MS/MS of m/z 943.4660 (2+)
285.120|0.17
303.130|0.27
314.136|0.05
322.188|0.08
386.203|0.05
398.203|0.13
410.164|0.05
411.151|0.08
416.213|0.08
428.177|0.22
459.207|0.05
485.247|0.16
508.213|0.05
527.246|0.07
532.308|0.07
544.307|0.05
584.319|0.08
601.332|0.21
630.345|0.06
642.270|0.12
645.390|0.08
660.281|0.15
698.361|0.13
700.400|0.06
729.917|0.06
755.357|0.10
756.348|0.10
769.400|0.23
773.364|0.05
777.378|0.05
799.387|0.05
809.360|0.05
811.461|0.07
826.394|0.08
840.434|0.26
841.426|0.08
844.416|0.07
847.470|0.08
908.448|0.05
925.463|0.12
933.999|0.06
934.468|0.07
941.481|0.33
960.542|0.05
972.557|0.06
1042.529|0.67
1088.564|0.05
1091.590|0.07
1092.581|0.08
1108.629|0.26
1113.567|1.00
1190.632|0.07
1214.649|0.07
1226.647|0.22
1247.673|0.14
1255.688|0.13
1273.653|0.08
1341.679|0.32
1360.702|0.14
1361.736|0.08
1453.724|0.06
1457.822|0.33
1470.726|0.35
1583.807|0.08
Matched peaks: [(322.188, "y2 +FR"), (485.247, "y3 +Y"), (584.319, "y4 +V"), (698.361, "y5 +N"), (769.400, "y6 +A"), (840.434, "y7 +A"), (941.481, "y8 +T"), (1042.529, "y9 +T"), (1113.567, "y10 +A"), (1226.647, "y11 +I"), (1341.679, "y12 +D"), (1470.726, "y13 +E"), (1583.807, "y14 +L"), (303.130, "b3 +SNT"), (416.213, "b4 +L"), (660.281, "b6 +ED"), (773.364, "b7 +I"), (844.416, "b8 +A"), (285.120, "b3-H2O"), (398.203, "b4-H2O"), (527.246, "b5-H2O"), (642.270, "b6-H2O"), (755.357, "b7-H2O"), (756.348, "b7-NH3"), (826.394, "b8-H2O"), (934.468, "p-H2O++"), (459.207, "internal-TLED")]
Peptide call: SNTLEDIATTAANVYFR, 99%
Modifications: none | Formula: C82H128N22O29 | Explained intensity: 61% | Cleavages seen: 13 of 16 | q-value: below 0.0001 | Source protein: Glutamate--tRNA ligase (gltX, Q1D8Y1) | Protein positions: 365-381 | Measured neutral mass: 1884.917 Da | Order taken from the database: S1-T3, F16-R17
Another precursor seems to contribute: ANTVIGSSIVIDGEISGDEDLVIQGTVK, 3+, precursor 943.83. Ions: b4 386.203, y5 532.308, y6 645.390, y12 1273.653, y13 1360.702

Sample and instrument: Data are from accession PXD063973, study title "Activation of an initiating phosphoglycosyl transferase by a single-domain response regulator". In terms of species, the sample is from Myxococcus xanthus DK 1622. The peptides come from proteins digested with trypsin. Fragmentation by HCD; spectra measured on Orbitrap Exploris 480.